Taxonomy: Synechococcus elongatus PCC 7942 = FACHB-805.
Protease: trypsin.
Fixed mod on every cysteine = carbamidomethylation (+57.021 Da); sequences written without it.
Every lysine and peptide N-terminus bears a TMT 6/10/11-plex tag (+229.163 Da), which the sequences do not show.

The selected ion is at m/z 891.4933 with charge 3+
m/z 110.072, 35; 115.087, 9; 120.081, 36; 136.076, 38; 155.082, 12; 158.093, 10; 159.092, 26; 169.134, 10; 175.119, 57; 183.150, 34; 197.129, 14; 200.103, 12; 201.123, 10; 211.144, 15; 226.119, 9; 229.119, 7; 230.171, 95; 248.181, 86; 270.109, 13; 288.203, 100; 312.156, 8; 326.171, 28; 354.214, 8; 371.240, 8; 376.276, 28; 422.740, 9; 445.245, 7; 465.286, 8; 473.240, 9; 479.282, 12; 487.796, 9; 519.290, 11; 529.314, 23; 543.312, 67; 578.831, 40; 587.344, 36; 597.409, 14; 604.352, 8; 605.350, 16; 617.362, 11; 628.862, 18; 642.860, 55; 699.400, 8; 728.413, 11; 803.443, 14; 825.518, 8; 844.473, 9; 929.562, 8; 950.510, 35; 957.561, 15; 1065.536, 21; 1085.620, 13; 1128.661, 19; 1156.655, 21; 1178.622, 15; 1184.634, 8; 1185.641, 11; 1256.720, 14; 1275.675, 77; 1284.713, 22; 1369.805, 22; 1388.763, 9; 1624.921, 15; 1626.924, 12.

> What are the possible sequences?
RVEETLQAQLPLDFWTIDLR (99%)

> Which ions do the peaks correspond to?
120.081 (immonium F), 158.093 (y1-17), 159.092 (immonium W), 175.119 (y1), 183.150 (internal LP-28), 200.103 (internal QA), 201.123 (internal VE-28), 211.144 (internal LP), 229.119 (internal VE), 230.171 (whole tag), 288.203 (y2), 326.171 (internal PLD), 422.740 (b5(2+)), 473.240 (internal PLDF), 479.282 (b6(2+)), 543.312 (b7(2+)), 578.831 (b8(2+)), 617.362 (y5), 642.860 (b9(2+)), 699.400 (b10(2+)), 803.443 (y6), 844.473 (b5), 929.562 (a6), 950.510 (y7), 957.561 (b6), 1065.536 (y8), 1085.620 (b7), 1128.661 (a8), 1156.655 (b8), 1178.622 (y9), 1184.634 (b18-17(2+)), 1256.720 (a9), 1275.675 (y10), 1284.713 (b9), 1388.763 (y11)

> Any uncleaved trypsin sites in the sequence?
Missed cleavages: 1; C-terminal to R1.